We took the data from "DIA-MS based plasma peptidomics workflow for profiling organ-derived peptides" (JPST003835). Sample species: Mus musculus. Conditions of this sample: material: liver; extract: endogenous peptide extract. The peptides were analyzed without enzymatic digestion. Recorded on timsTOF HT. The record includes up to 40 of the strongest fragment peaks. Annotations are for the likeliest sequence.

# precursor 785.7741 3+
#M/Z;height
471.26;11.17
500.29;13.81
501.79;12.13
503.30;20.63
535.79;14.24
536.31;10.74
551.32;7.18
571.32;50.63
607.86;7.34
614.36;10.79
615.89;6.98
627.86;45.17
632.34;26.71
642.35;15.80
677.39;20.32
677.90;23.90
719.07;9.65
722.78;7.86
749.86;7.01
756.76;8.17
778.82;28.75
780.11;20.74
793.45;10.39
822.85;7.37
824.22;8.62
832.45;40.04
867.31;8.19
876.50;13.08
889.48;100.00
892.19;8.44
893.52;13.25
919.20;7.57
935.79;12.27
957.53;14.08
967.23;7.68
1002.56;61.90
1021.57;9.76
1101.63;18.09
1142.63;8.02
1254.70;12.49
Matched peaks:
- b9++, 500.29
- y9++, 501.79
- y4, 503.30
- b10++, 535.79
- y10++, 551.32
- b5, 571.32
- y11++, 607.86
- b12++, 627.86
- y5, 632.34
- b6, 642.35
- b13++, 677.39
- b13++ isotope, 677.90
- p-NH3+++, 780.11
- y15++, 793.45
- y7, 832.45
- y8, 889.48
- y18++, 957.53
- y9, 1002.56
- y19++, 1021.57
- y10, 1101.63
- b12, 1254.70
Best match: SLLQEAKTQAALVLGSLEARKE, probability 90%
Calculated monoisotopic mass: 2354.3169 Da
Precursor mass error: -7.0 ppm
Bond coverage: 14 of 21
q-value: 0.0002
Protein match: Formimidoyltransferase-cyclodeaminase (Ftcd, Q91XD4)
Organism: Mus musculus
Order taken from the database: S1-L3, T8-Q9, S16-L17, A19-E22